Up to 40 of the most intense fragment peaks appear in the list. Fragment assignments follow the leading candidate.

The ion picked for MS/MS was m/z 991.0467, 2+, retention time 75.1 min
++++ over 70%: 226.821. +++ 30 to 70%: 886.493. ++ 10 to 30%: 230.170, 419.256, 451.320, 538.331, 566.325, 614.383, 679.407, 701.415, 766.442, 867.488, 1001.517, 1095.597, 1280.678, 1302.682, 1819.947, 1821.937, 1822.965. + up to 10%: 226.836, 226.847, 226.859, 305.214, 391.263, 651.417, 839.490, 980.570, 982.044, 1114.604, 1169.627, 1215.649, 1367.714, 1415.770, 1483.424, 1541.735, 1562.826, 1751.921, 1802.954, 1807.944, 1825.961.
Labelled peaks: {"305.214": "whole tag", "391.263": "a1", "419.256": "b1", "451.320": "y1", "538.331": "a2", "566.325": "b2", "614.383": "y2", "651.417": "a3", "679.407": "b3", "701.415": "y3", "766.442": "b4", "839.490": "a5", "867.488": "b5", "886.493": "y5", "980.570": "b6", "982.044": "prec-H2O(2+)", "1001.517": "y6", "1095.597": "b7", "1114.604": "y7", "1215.649": "y8", "1280.678": "b9", "1302.682": "y9", "1367.714": "b10", "1415.770": "y10", "1562.826": "y11"}
Plausible peptides:
1. (tmtpro)-NFISTLDGQSYK(tmtpro) (confident)
Cleavages seen: 10 of 11 | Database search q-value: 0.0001 | Source protein: Outer membrane protein beta-barrel domain-containing protein (Bd3894, Q6MGN0) | Position in protein: 157-168 | Stretches of unproven order: G8-Q9

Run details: The sample material stems from Bdellovibrio bacteriovorus HD100. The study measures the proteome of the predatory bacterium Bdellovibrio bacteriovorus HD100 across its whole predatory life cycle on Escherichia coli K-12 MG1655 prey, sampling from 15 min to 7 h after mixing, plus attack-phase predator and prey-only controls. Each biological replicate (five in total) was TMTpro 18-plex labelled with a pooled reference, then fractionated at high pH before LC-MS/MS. The peptides result from digestion with trypsin. MS/MS acquired on Orbitrap Fusion Lumos.